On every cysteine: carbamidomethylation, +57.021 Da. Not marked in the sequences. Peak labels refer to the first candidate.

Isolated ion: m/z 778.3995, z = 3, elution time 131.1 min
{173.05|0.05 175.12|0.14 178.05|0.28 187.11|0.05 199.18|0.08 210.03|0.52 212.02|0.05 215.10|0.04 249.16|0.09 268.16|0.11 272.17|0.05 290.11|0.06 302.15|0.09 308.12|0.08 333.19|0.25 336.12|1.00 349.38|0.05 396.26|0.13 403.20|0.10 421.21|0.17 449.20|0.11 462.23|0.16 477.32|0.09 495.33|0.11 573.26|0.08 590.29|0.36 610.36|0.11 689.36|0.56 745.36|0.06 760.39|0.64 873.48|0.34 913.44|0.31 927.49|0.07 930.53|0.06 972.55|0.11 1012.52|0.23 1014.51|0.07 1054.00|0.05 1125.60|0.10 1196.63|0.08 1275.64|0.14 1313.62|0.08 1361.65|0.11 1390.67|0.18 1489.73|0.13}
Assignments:
mz,ion
175.12,y_1+ +R
333.19,y_3+ +GT
462.23,y_4+ +E
590.29,y_5+ +Q
689.36,y_6+ +V
760.39,y_7+ +A
873.48,y_8+ +L
972.55,y_9+ +V
1275.64,y_12+ +GMD
1390.67,y_13+ +D
1489.73,y_14+ +V
173.05,b_2+ +GD
336.12,b_3+ +Y
449.20,b_4+ +I
1361.65,b_13+
573.26,y_5-NH3+
308.12,a_3+
421.21,a_4+
187.11,int. VD-CO
215.10,int. VD
268.16,int. IPG
396.26,int. PGIK
495.33,int. PGIKV
610.36,int. PGIKVD
Suggested sequence: GDYIPGIKVDGMDVLAVQEGTR
Probability: 0.99
Calculated monoisotopic mass: 2332.1733 Da; Intensity explained: 67%; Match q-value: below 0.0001; Species: Leishmania tarentolae; Observed mass: 2332.177 Da

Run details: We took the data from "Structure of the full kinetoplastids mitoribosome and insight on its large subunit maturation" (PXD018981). Species in the dataset: Leishmania tarentolae and Trypanosoma cruzi cruzi. The digest was prepared with trypsin. Mass spectrometer: Q Exactive.